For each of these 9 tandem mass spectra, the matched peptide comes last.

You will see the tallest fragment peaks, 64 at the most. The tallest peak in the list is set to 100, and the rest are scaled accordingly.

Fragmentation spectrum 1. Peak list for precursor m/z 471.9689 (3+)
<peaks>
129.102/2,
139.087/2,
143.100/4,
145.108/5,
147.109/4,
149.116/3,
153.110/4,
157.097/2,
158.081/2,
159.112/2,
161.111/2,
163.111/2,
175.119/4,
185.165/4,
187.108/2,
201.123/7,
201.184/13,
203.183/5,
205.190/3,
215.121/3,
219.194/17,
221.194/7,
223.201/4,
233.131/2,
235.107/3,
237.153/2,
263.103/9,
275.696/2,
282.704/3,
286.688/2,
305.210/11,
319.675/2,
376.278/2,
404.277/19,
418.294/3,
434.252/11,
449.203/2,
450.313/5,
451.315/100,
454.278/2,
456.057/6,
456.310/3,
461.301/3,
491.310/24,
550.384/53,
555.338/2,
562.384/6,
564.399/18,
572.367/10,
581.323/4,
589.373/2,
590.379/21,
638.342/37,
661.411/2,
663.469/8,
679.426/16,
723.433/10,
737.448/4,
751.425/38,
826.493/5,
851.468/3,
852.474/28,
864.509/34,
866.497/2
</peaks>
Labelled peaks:
- 451.315: y1 +K(itraq8)
- 550.384: y2 +V
- 275.696: y2(2+)
- 663.469: y3 +L
- 434.252: b1 +(itraq8)-E
- 581.323: b2 +F
- 638.342: b3 +G
- 751.425: b4 +L
- 864.509: b5 +L
- 723.433: a4
- 305.210: tag ion
Ranked matches: {"(itraq8)-EFGLLVK(itraq8)": 0.99}
Calculated mass: 1412.8853 Da
Explained intensity: 50%

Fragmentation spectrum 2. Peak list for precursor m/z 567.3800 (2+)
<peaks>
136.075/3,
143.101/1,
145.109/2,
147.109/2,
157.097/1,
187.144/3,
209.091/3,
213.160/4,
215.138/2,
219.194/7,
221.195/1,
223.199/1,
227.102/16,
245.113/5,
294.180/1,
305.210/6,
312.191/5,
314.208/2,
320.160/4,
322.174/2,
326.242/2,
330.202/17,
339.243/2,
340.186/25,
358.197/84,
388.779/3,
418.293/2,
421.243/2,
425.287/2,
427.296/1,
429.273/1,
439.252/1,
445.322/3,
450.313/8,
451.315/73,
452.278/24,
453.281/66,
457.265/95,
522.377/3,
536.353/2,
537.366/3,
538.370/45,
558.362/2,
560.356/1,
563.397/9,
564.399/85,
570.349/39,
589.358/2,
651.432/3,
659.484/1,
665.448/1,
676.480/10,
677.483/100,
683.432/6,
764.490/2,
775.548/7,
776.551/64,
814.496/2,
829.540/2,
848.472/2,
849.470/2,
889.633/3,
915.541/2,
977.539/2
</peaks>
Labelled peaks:
- 451.315: y1 +K(itraq8)
- 564.399: y2 +I
- 677.483: y3 +L
- 776.551: y4 +V
- 388.779: y4(2+)
- 889.633: y5 +I
- 445.322: y5(2+)
- 245.113: b2 +(ac)-TT
- 358.197: b3 +I
- 457.265: b4 +V
- 570.349: b5 +L
- 683.432: b6 +I
- 227.102: b2-H2O
- 340.186: b3-H2O
- 439.252: b4-H2O
- 330.202: a3
- 558.362: parent-H2O(2+)
- 187.144: TI-CO internal
- 213.160: IV internal
- 215.138: TI internal
- 314.208: TIV internal
- 326.242: IVL internal
- 305.210: tag ion
Ranked matches: {"(ac)-TTIVLIK(itraq8)": 0.98}
Calculated mass: 1132.7374 Da
Explained intensity: 72%

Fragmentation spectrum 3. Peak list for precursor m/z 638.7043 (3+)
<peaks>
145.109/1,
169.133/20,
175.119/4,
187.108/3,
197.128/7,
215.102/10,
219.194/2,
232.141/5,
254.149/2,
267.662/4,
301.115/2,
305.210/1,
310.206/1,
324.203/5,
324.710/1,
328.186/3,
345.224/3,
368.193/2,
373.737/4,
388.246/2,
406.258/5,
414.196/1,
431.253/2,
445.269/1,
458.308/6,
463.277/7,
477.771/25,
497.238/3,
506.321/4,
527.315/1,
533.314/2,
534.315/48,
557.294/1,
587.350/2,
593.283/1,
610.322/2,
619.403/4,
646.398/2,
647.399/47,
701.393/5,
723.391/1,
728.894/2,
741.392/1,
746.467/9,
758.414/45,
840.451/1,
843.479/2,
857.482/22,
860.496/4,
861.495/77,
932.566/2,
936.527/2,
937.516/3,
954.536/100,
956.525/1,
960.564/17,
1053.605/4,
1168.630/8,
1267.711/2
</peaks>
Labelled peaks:
- 175.119: y1 +R
- 232.141: y2 +G
- 345.224: y3 +L
- 458.308: y4 +L
- 587.350: y5 +E
- 701.393: y6 +N
- 758.414: y7 +G
- 857.482: y8 +V
- 954.536: y9 +P
- 477.771: y9(2+)
- 1053.605: y10 +V
- 1168.630: y11 +D
- 1267.711: y12 +V
- 406.258: b1 +(itraq8)-T
- 463.277: b2 +G
- 534.315: b3 +A
- 647.399: b4 +I
- 746.467: b5 +V
- 861.495: b6 +D
- 960.564: b7 +V
- 741.392: y7-NH3
- 840.451: y8-NH3
- 936.527: y9-H2O
- 937.516: y9-NH3
- 445.269: b2-H2O
- 843.479: b6-H2O
- 506.321: a3
- 619.403: a4
- 932.566: a7
- 169.133: VP-CO internal
- 187.108: VD-CO internal
- 197.128: VP internal
- 215.102: VD internal
- 254.149: PVG internal
- 301.115: GNE internal
- 328.186: IVD internal
- 368.193: PVGN internal
- 414.196: GNEL internal
- 497.238: PVGNE internal
- 610.322: PVGNEL internal
- 305.210: tag ion
Ranked matches: {"(itraq8)-TGAIVDVPVGNELLGR": 0.99}
Calculated mass: 1913.0889 Da
Explained intensity: 93%

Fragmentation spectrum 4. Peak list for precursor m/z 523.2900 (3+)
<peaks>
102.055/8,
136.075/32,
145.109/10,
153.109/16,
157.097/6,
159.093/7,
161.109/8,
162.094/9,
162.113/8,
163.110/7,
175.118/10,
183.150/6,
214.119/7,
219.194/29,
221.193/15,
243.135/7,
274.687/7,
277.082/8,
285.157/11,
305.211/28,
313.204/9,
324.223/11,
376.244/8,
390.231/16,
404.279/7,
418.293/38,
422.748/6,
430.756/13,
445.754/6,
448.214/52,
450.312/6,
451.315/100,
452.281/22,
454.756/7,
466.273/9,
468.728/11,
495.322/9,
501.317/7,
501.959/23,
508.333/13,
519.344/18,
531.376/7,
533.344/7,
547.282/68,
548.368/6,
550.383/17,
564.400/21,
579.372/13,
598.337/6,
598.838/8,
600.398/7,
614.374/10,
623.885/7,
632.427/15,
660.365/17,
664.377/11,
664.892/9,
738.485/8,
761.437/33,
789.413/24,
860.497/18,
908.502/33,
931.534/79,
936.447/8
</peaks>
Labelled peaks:
- 175.118: y1 +R
- 448.214: y4 +ASD
- 547.282: y5 +V
- 660.365: y6 +L
- 789.413: y7 +E
- 936.447: y8 +M(ox)
- 468.728: y8(2+)
- 418.293: b1 +(itraq8)-L
- 519.344: b2 +T
- 632.427: b3 +L
- 908.502: b5 +M(ox)E
- 501.959: parent-CH4SO(3+)
- 102.055: imm E
- 305.211: tag ion
Ranked matches: {"(itraq8)-LTLM(ox)ELVASDR": 0.99}
Calculated mass: 1566.8594 Da
Explained intensity: 33%

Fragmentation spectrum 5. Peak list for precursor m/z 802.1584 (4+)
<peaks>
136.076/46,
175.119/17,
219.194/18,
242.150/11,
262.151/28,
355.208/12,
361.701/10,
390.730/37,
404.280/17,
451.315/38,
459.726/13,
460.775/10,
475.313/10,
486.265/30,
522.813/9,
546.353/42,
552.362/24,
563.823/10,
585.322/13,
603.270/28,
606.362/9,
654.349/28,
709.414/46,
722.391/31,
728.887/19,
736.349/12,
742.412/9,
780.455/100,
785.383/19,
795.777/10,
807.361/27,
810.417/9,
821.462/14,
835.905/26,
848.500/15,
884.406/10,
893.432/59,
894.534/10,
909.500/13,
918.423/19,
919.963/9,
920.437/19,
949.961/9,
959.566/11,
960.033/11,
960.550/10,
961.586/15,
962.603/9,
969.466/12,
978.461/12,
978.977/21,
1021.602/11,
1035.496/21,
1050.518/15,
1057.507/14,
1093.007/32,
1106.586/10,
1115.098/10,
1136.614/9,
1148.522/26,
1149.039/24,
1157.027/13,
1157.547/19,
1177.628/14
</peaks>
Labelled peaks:
- 175.119: y1 +R
- 262.151: y2 +S
- 603.270: y5 +PED
- 807.361: y7 +GF
- 920.437: y8 +L
- 1057.507: y9 +H
- 785.383: y14(2+)
- 835.905: y15(2+) +T
- 893.432: y16(2+) +D
- 949.961: y17(2+) +L
- 978.461: y18(2+) +G
- 1035.496: y19(2+) +N
- 1093.007: y20(2+) +D
- 1157.027: y21(2+) +Q
- 404.280: b1 +(itraq8)-V
- 475.313: b2 +A
- 546.353: b3 +A
- 709.414: b4 +Y
- 780.455: b5 +A
- 1021.602: b7 +LQ
- 1136.614: b8 +D
- 884.406: y16-H2O(2+)
- 969.466: y18-H2O(2+)
- 1148.522: y21-NH3(2+)
- 242.150: LQ internal
- 136.076: imm Y
Ranked matches: {"(itraq8)-VAAYALQDNGLDTVDANLHLGFPEDSR": 0.99}
Calculated mass: 3204.5994 Da
Explained intensity: 53%

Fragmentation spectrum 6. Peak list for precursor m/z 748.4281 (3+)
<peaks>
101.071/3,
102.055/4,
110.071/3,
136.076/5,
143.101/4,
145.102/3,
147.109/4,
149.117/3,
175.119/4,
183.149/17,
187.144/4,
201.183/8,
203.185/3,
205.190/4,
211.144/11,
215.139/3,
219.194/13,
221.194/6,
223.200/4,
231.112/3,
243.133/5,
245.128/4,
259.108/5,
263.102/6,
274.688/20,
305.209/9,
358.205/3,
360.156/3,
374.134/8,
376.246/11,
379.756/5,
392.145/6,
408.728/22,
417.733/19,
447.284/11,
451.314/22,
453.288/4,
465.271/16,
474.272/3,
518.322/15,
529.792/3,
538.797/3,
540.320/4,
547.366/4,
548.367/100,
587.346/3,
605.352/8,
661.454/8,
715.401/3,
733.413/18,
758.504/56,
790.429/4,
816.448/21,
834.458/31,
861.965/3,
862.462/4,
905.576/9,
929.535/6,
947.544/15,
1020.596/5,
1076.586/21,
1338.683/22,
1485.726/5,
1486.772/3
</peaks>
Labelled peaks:
- 451.314: y1 +K(itraq8)
- 548.367: y2 +P
- 274.688: y2(2+)
- 661.454: y3 +L
- 758.504: y4 +P
- 379.756: y4(2+)
- 905.576: y5 +F
- 453.288: y5(2+)
- 1020.596: y6 +D
- 376.246: b1 +(itraq8)-A
- 447.284: b2 +A
- 518.322: b3 +A
- 605.352: b4 +S
- 733.413: b5 +Q
- 834.458: b6 +T
- 947.544: b7 +I
- 1076.586: b8 +E
- 1338.683: b10 +FD
- 1485.726: b11 +F
- 587.346: b4-H2O
- 715.401: b5-H2O
- 816.448: b6-H2O
- 929.535: b7-H2O
- 183.149: PL-CO internal
- 187.144: TI-CO internal
- 211.144: PL internal
- 215.139: TI internal
- 243.133: IE internal
- 245.128: FP internal
- 263.102: FD internal
- 360.156: DFP internal
- 374.134: EFD-H2O internal
- 392.145: EFD internal
- 101.071: imm Q
- 102.055: imm E
- 305.209: tag ion
Ranked matches: {"(itraq8)-AAASQTIEFDFPLPK(itraq8)": 0.99}
Calculated mass: 2242.2459 Da
Explained intensity: 75%

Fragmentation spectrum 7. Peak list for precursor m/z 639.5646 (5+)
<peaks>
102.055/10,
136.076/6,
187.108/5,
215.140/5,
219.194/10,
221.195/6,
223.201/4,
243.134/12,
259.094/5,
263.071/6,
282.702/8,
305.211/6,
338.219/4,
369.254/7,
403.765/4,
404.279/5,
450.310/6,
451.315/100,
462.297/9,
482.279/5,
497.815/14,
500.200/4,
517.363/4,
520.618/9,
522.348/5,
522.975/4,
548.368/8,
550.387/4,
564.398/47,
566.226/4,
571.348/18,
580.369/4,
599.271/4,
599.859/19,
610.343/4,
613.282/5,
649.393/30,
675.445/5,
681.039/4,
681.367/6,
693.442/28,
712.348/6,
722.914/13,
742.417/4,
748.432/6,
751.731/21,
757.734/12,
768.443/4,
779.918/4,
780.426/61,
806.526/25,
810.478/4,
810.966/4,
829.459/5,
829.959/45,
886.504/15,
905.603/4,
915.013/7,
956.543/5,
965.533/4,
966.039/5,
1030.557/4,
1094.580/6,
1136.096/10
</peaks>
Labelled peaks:
- 451.315: y1 +K(itraq8)
- 564.398: y2 +I
- 282.702: y2(2+)
- 693.442: y3 +E
- 806.526: y4 +L
- 403.765: y4(2+)
- 905.603: y5 +V
- 768.443: y11(2+)
- 1136.096: y18(2+)
- 369.254: b1(2+) +(itraq8)-K(itraq8)
- 462.297: b2(2+) +W
- 497.815: b3(2+) +A
- 571.348: b4(2+) +F
- 599.859: b5(2+) +G
- 649.393: b6(2+) +V
- 722.914: b7(2+) +M(ox)
- 780.426: b8(2+) +D
- 829.959: b9(2+) +V
- 886.504: b10(2+) +L
- 915.013: b11(2+) +G
- 965.533: b12(2+) +T
- 1094.580: b14(2+) +EE
- 338.219: y3-H2O(2+)
- 956.543: b12-H2O(2+)
- 243.134: LE internal
- 102.055: imm E
- 305.211: tag ion
- 966.039: b12(2+) 13C
Ranked matches: {"(itraq8)-K(itraq8)WAFGVM(ox)DVLGTEETVLEIK(itraq8)": 0.99}
Calculated mass: 3192.7873 Da
Explained intensity: 72%

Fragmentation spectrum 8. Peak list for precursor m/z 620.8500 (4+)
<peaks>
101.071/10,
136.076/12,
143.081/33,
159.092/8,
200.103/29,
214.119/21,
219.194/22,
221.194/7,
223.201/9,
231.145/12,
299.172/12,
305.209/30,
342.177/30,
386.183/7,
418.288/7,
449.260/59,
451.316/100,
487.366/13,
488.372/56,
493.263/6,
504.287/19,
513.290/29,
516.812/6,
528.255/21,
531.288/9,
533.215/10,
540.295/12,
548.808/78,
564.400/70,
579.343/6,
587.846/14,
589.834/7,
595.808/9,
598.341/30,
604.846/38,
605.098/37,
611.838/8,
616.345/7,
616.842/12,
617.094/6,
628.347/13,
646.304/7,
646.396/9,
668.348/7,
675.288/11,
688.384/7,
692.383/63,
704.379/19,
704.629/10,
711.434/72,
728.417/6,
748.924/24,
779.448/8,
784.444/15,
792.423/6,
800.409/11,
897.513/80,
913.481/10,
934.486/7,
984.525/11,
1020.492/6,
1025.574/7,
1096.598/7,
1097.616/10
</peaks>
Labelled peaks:
- 800.409: y6
- 913.481: y7 +L
- 984.525: y8 +A
- 1097.616: y9 +I
- 628.347: b8(2+)
- 692.383: b9(2+) +Q
- 748.924: b10(2+) +I
- 784.444: b11(2+) +A
- 668.348: y5-NH3
- 540.295: y9-H2O(2+)
- 604.846: parent-CH4SO(4+)
- 616.345: parent-H2O(4+)
- 101.071: imm Q
- 305.209: tag ion
- 605.098: parent-CH4SO(4+) 13C
Ranked matches: {"(itraq8)-VQRPNINEQIALDM(ox)HLLR": 0.90}
Calculated mass: 2479.3636 Da
Explained intensity: 22%

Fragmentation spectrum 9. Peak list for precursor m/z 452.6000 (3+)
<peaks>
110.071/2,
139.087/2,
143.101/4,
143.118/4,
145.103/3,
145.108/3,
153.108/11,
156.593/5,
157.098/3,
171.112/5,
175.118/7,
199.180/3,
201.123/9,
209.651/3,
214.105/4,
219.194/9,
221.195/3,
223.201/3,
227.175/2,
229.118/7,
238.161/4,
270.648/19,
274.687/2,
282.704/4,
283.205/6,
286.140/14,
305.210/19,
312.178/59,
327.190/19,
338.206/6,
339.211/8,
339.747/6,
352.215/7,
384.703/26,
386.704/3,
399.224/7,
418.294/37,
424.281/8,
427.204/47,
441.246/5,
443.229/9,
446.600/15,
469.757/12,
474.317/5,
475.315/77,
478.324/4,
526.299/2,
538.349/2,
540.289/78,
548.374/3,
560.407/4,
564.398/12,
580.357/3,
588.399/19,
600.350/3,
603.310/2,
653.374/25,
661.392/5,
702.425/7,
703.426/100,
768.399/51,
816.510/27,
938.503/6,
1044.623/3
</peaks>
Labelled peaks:
- 175.118: y1 +R
- 312.178: y2 +H
- 156.593: y2(2+)
- 427.204: y3 +D
- 214.105: y3(2+)
- 540.289: y4 +I
- 270.648: y4(2+)
- 653.374: y5 +I
- 327.190: y5(2+)
- 768.399: y6 +D
- 384.703: y6(2+)
- 441.246: y7(2+) +L
- 938.503: y8 +G
- 469.757: y8(2+)
- 418.294: b1 +(itraq8)-L
- 475.315: b2 +G
- 588.399: b3 +L
- 703.426: b4 +D
- 816.510: b5 +I
- 1044.623: b7 +ID
- 560.407: a3
- 446.600: parent-H2O(3+)
- 143.118: GL-CO internal
- 171.112: GL internal
- 199.180: II-CO internal
- 201.123: LD-CO internal
- 227.175: II internal
- 229.118: LD internal
- 286.140: GLD internal
- 399.224: GLDI internal
- 110.071: imm H
- 305.210: tag ion
Ranked matches: {"(itraq8)-LGLDIIDHR": 0.99}
Calculated mass: 1354.7876 Da
Explained intensity: 82%

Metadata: The biological material was derived from Phaeodactylum tricornutum. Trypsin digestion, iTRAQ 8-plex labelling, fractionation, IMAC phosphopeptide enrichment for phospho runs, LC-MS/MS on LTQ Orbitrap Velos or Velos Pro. The protein sample was treated with trypsin for digestion. Run on LTQ Orbitrap Velos.